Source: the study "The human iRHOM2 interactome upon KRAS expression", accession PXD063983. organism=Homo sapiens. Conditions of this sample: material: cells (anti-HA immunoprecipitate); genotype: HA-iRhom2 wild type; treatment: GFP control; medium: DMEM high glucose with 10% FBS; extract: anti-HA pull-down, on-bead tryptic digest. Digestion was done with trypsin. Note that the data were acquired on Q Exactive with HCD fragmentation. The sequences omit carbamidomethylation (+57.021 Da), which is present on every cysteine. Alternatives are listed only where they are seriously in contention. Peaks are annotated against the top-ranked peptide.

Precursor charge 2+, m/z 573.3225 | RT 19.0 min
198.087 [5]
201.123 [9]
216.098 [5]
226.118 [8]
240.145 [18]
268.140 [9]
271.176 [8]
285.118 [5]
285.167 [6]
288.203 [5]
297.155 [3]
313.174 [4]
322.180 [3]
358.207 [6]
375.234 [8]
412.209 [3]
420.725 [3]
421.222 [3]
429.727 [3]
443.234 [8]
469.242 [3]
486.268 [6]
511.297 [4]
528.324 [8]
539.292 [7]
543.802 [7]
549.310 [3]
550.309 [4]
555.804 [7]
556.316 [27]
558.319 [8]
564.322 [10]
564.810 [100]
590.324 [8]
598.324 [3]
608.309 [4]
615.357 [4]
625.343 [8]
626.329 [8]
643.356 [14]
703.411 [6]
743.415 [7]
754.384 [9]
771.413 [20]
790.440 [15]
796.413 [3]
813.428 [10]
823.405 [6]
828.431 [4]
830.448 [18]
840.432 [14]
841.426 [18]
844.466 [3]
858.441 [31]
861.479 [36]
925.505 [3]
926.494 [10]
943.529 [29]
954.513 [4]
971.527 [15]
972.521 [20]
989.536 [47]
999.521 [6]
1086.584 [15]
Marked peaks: int(SQ-H2O) at 198.087 | int(SL) at 201.123 | int(SQ) at 216.098 | b2-NH3 at 268.140 | y2-NH3 at 271.176 | b2 at 285.167 | y2 at 288.203 | b6-H2O²⁺ at 313.174 | b6²⁺ at 322.180 | y3-NH3 at 358.207 | y3 at 375.234 | b8-H2O²⁺ at 420.725 | b8²⁺ at 429.727 | b4 at 443.234 | b9²⁺ at 486.268 | a5 at 528.324 | b5-NH3 at 539.292 | b5 at 556.316 | precursor-H2O²⁺ at 564.322 | precursor-NH3²⁺ at 564.810 | y5 at 590.324 | a6 at 615.357 | b6-H2O at 625.343 | b6-NH3 at 626.329 | b6 at 643.356 | y6 at 703.411 | a7 at 743.415 | b7-NH3 at 754.384 | b7 at 771.413 | y7 at 790.440 | a8 at 830.448 | b8-H2O at 840.432 | b8-NH3 at 841.426 | y8-NH3 at 844.466 | b8 at 858.441 | y8 at 861.479 | a9 at 943.529 | b9-NH3 at 954.513 | b9 at 971.527 | y9-NH3 at 972.521 | y9 at 989.536
Plausible peptides:
1. RQASLSQSIR: 0.99
Modifications: none
Formula: C46H84N18O16
Monoisotopic mass: 1144.6313 Da
Matched intensity: 80%
Bonds covered: 9 of 9
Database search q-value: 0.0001
Protein: Inactive rhomboid protein 2 (RHBDF2, Q6PJF5)
Protein positions: 110-119
Organism: Homo sapiens
Neutral mass: 1144.630 Da
Order taken from the database: none